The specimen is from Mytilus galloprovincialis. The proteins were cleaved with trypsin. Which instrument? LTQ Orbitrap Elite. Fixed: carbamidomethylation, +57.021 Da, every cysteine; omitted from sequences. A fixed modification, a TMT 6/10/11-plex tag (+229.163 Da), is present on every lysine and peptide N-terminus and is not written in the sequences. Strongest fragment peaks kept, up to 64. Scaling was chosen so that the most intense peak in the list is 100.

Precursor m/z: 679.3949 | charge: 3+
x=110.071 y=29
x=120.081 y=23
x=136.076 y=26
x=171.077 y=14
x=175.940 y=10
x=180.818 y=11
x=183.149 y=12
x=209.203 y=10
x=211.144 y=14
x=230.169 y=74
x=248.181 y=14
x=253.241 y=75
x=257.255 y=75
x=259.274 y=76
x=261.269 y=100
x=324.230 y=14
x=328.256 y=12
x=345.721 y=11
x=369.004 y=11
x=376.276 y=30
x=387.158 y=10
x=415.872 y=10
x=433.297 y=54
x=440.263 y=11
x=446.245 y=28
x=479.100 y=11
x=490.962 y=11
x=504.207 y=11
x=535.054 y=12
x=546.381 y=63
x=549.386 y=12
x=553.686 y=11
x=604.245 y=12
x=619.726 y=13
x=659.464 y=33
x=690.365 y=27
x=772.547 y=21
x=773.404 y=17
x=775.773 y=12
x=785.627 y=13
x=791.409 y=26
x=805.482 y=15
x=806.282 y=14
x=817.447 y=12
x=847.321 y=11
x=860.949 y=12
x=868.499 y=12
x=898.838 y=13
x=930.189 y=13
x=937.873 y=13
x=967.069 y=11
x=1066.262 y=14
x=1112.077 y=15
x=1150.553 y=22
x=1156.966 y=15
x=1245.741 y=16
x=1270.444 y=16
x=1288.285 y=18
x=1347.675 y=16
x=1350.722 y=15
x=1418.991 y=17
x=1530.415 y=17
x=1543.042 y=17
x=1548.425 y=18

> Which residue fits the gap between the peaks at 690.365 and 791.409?
The residue mass of threonine (T) is 101.048, which matches the gap of 101.044.

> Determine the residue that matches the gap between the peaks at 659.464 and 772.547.
The residue matching the gap of 113.083 is leucine or isoleucine (L/I), residue mass 113.084.

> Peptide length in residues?
Number of residues: 15.

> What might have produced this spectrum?
ESPFTTSTSPLLIGK (very strong)

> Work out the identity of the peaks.
376.276 y1; 433.297 y2; 546.381 y3; 659.464 y4; 772.547 y5; 446.245 b2; 690.365 b4; 791.409 b5; 773.404 b5-H2O; 324.230 internal PLL; 120.081 Imm-F; 230.169 whole tag

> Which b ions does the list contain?
b2, b4 and b5.

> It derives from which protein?
Exportin-1 (MGAL_10B000460, A0A8B6D588), residues 385 to 399.